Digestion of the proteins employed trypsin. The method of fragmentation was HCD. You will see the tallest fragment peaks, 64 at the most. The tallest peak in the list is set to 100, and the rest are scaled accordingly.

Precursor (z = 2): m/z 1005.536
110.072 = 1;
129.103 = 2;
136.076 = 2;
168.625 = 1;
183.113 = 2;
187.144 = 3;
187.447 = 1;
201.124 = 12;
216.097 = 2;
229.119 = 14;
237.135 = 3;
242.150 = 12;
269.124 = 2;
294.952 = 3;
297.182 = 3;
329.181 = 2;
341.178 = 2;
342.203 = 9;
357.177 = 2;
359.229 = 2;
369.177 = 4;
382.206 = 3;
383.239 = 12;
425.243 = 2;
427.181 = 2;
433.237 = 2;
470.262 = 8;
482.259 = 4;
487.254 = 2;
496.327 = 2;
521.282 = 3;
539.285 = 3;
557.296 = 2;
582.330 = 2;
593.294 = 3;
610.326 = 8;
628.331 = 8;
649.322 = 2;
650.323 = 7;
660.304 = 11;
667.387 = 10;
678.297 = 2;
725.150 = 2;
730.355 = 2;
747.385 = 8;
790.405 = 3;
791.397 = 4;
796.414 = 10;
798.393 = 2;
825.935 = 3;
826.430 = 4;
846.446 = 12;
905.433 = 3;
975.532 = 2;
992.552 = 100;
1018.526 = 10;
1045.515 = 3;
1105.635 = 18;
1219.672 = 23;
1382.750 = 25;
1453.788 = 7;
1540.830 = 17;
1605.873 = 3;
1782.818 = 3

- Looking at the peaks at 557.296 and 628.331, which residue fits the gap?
  Delta = 71.035; match: alanine (A) (residue mass 71.037).

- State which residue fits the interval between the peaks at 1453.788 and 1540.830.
  The gap equals 87.042 and corresponds to serine (S), which has a residue mass of 87.032.

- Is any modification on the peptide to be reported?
  Reportable modification: yes; deamidation on N1.

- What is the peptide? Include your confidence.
  N[+0.9840]LIQSAYNLPVEGNIHVK (near certain)

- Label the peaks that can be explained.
  110.07 is immonium H, 129.10 is y(1)-H2O+, 136.08 is immonium Y, 201.12 is a(2)+, 216.10 is internal QS, 229.12 is b(2)+, 237.14 is internal HV, 242.15 is internal IQ, 329.18 is internal IQS, 342.20 is b(3)+, 383.24 is y(3)+, 470.26 is b(4)+, 496.33 is y(4)+, 539.29 is b(5)-H2O+, 557.30 is b(5)+, 610.33 is b(6)-H2O+, 628.33 is b(6)+, 667.39 is y(6)+, 791.40 is b(7)+, 825.94 is y(15)-H2O++, 826.43 is y(15)-NH3++, 905.43 is b(8)+, 975.53 is y(9)-NH3+, 992.55 is y(9)+, 1018.53 is b(9)+, 1105.64 is y(10)+, 1219.67 is y(11)+, 1382.75 is y(12)+, 1453.79 is y(13)+, 1540.83 is y(14)+